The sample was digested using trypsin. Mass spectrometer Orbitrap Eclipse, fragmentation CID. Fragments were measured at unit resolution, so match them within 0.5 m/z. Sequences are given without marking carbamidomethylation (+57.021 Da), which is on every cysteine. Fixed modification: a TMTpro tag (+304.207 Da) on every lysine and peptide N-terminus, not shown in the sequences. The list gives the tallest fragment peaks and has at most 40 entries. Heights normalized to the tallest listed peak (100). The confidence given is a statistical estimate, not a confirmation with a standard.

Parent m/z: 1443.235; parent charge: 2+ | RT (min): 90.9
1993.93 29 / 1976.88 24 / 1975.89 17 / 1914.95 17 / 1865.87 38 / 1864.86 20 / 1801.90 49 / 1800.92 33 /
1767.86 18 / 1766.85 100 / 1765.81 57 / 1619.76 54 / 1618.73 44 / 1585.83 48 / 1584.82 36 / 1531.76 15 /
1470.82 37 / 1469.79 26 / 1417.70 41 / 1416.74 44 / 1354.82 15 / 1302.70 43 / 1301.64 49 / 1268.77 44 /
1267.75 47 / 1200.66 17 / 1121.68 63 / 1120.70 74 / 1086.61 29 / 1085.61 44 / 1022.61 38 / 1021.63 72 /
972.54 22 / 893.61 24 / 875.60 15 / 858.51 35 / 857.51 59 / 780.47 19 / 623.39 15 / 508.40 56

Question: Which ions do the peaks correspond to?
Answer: 508.40 y2; 623.39 y3; 857.51 y5; 972.54 y6; 1085.61 y7; 1200.66 y8; 1301.64 y9; 1416.74 y10; 1531.76 y11; 1618.73 y12; 1765.81 y13; 1864.86 y14; 780.47 b5; 893.61 b6; 1021.63 b7; 1120.70 b8; 1267.75 b9; 1354.82 b10; 1469.79 b11; 1584.82 b12; 1800.92 b14; 1975.89 y15-NH3; 875.60 b6-H2O; 858.51 y5 iso1; 1022.61 b7 iso1; 1086.61 y7 iso1; 1121.68 b8 iso1; 1268.77 b9 iso1; 1302.70 y9 iso1; 1417.70 y10 iso1; 1619.76 y12 iso1; 1976.88 y15-NH3 iso1

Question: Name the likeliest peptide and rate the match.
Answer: SLTSSIQVFSDDTDLDAYDGK, probability 99%